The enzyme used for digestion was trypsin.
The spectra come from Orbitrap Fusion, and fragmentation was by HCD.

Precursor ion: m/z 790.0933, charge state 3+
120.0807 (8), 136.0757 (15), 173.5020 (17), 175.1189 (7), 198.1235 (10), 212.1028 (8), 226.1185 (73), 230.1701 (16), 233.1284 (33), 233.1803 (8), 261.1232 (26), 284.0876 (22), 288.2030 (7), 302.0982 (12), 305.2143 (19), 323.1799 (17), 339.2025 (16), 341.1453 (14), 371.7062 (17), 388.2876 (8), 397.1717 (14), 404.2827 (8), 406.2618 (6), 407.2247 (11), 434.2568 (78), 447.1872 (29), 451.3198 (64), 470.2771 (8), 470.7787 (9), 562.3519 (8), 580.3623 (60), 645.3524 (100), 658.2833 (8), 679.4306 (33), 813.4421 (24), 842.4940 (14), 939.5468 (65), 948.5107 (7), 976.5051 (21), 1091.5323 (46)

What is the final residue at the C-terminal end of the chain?
Residue: lysine (K).

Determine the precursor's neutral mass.
With 1.00728 as the proton mass, (m/z − 1.00728) × 3 = 2367.258 Da.

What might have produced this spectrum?
[+304.2071]-EPNPAYDPQLPYVEK[+304.2071]
How sure: 99%

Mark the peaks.
- 136.0757: imm Y
- 198.1235: PQ-CO internal
- 212.1028: PN internal
- 226.1185: PQ internal
- 233.1284: PY-CO internal
- 261.1232: PY internal
- 305.2143: cleaved tag
- 339.2025: PQL internal
- 341.1453: DPQ internal
- 406.2618: a1
- 434.2568: b1
- 447.1872: PAYD internal
- 451.3198: y1
- 470.2771: y5++
- 470.7787: y5++ M+1
- 562.3519: y2-H2O
- 580.3623: y2
- 645.3524: b3
- 658.2833: PNPAYD internal
- 679.4306: y3
- 813.4421: b5
- 842.4940: y4
- 939.5468: y5
- 948.5107: a6
- 976.5051: b6
- 1091.5323: b7